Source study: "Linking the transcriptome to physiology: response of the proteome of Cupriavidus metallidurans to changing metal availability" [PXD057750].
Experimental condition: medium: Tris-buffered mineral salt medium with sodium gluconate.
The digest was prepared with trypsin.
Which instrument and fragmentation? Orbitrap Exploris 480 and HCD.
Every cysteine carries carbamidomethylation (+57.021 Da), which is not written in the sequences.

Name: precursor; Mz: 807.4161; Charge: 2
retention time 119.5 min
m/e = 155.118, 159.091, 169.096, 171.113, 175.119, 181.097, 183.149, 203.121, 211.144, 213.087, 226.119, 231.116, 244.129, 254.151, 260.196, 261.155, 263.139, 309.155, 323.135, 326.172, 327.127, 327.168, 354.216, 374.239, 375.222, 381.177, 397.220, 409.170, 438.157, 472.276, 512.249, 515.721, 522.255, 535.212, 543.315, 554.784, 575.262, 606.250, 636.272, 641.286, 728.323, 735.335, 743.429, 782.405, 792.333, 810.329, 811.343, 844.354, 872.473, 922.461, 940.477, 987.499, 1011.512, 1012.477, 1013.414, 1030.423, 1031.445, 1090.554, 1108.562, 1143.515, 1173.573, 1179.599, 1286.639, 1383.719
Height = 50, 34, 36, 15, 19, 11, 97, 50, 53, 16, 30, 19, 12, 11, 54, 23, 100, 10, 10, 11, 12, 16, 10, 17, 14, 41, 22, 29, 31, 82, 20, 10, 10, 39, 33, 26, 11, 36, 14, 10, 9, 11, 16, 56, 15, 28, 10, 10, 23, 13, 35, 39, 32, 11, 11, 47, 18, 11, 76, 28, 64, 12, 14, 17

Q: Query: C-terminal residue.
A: Lysine, symbol K.

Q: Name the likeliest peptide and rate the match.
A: VMPLWN[Deamidated]ESIAPDIK, confident

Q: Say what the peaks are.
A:
* 159.091 = immonium W
* 203.121 = a2
* 231.116 = b2
* 260.196 = y2
* 326.172 = internal PDI
* 375.222 = y3
* 397.220 = internal PLW
* 472.276 = y4
* 512.249 = internal PLWN[Deamidated]
* 543.315 = y5
* 728.323 = internal PLWN[Deamidated]ES
* 743.429 = y7
* 872.473 = y8
* 987.499 = y9
* 1173.573 = y10
* 1383.719 = y12

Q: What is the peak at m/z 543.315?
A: m/z 543.315 is assigned as y5, that is, the last 5 residues (APDIK), charge 1+.

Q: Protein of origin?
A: 2,3-bisphosphoglycerate-dependent phosphoglycerate mutase (gpmA, Q1LRT9), residues 159 to 172.